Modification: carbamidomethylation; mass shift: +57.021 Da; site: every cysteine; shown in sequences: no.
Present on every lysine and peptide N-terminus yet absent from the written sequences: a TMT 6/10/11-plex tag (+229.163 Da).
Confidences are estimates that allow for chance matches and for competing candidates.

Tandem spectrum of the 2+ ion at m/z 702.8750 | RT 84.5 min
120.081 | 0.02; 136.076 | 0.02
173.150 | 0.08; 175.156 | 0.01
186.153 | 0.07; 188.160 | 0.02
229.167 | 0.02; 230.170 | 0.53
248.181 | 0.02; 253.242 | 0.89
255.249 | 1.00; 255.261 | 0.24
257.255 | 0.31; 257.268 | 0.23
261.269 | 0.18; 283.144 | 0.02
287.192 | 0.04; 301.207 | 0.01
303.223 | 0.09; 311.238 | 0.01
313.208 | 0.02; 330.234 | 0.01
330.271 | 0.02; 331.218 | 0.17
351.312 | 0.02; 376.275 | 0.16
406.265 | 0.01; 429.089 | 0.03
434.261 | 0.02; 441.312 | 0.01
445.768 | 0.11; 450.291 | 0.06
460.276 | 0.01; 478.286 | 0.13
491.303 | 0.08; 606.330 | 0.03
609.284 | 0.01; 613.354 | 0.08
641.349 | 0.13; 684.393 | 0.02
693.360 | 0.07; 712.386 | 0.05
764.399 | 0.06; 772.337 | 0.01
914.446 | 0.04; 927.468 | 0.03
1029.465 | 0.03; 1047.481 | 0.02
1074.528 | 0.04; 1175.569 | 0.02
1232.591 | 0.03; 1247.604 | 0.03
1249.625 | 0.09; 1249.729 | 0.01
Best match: TFYASDDK
Estimated confidence: very strong, 99%
Modified residues: only the fixed ones; Monoisotopic mass: 1403.7338 Da; Share of listed intensity explained: 34%; Bond coverage: 7 of 7; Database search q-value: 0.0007; Precursor neutral mass: 1403.735 Da; Peptide ends: one end was not made by the enzyme; Order not shown by the fragments: none
Annotation:
* 120.081 = Imm-F
* 136.076 = Imm-Y
* 230.170 = tag ion
* 303.223 = a1+
* 331.218 = b1+
* 376.275 = y1+
* 450.291 = a2+
* 460.276 = b2-H2O+
* 478.286 = b2+
* 491.303 = y2+
* 606.330 = y3+
* 613.354 = a3+
* 641.349 = b3+
* 684.393 = a4+
* 693.360 = y4+
* 712.386 = b4+
* 764.399 = y5+
* 914.446 = b6+
* 927.468 = y6+
* 1029.465 = b7+
* 1074.528 = y7+

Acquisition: The origin of the sample is Cyprinodon variegatus. Experimental condition: run type: fraction series; material: liver; sex: male; TMT mix: 5 ethinyl estradiol 100 ng/L pools and 5 solvent control (DMSO) pools; time: 7 days exposure. Proteolysis was carried out with trypsin. The spectra were recorded on LTQ Orbitrap Elite.